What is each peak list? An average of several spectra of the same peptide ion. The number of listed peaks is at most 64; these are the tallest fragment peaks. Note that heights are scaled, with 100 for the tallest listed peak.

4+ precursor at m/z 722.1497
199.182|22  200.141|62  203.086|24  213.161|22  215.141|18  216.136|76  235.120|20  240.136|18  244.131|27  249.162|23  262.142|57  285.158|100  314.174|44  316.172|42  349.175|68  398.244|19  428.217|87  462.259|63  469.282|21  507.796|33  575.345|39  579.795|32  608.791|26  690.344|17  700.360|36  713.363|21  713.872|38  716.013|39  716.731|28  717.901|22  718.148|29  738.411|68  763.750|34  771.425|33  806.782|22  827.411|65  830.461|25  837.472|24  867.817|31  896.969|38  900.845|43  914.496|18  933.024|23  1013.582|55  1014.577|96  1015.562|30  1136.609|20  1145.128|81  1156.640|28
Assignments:
- AK internal, 200.141
- VL internal, 213.161
- TI internal, 215.141
- SK internal, 216.136
- PH internal, 235.120
- y2-H2O, 244.131
- y2, 262.142
- b3, 285.158
- y3, 349.175
- b4, 398.244
- y4, 462.259
- b5, 469.282
- y5, 575.345
- precursor-NH3++++, 717.901
- precursor-NH3++++ 13C, 718.148
- y6, 738.411
- y20+++, 763.750
- y7, 837.472
- y23+++, 867.817
- y15++, 896.969
- y24+++, 900.845
- y20-NH3++, 1136.609
- y20++, 1145.128
Hits:
1) GQVLAKPGTIKPHTKFESEVYILSKD: 90%
Mods: none; Elemental formula: C132H213N33O39; Intensity explained: 51%; Cleavages seen: 12 of 25

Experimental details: Biological source: Escherichia coli. The technique used to fragment the peptides was HCD.